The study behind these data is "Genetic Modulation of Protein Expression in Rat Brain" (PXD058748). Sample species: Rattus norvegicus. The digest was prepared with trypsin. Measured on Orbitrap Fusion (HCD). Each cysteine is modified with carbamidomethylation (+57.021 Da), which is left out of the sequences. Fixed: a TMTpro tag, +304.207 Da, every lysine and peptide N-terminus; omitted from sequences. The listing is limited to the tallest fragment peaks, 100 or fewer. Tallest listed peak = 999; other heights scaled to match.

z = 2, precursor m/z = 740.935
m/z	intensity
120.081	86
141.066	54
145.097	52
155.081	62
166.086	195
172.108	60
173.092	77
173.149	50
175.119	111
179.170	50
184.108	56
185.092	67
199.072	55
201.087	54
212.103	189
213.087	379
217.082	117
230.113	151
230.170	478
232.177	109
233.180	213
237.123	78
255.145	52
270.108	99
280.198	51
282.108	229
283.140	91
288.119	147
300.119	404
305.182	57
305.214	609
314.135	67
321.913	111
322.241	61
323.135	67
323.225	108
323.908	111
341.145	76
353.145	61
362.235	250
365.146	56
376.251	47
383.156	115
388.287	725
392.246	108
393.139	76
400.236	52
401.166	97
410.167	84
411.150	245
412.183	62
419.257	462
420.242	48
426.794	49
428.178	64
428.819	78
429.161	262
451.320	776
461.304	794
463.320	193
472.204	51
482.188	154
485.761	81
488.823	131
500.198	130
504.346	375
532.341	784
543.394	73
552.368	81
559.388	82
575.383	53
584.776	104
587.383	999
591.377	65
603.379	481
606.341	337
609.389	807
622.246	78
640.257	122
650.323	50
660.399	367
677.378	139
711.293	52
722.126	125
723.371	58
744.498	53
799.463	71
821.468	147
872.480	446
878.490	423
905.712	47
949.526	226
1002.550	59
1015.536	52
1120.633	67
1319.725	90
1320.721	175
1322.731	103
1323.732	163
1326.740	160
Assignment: GGLAGPDGTK (prob. 99%)
Chemical formula: C52[13C]14H111N13[15N]4O20 | Monoisotopic mass: 1479.8542 Da | Matched intensity: 37% | Bond coverage: 8 of 9 | Protein match: E3 ubiquitin-protein ligase HERC2 (Herc2, A0A0G2JUC9) | Protein positions: 4434-4443
Interpreted peaks: 451.320 = y1, 552.368 = y2, 609.389 = y3, 821.468 = y5, 878.490 = y6, 949.526 = y7, 362.235 = b1, 419.257 = b2, 532.341 = b3, 603.379 = b4, 660.399 = b5, 872.480 = b7, 591.377 = y3-18, 504.346 = a3, 575.383 = a4, 270.108 = int GPD, 341.145 = int AGPD, 305.214 = tag ion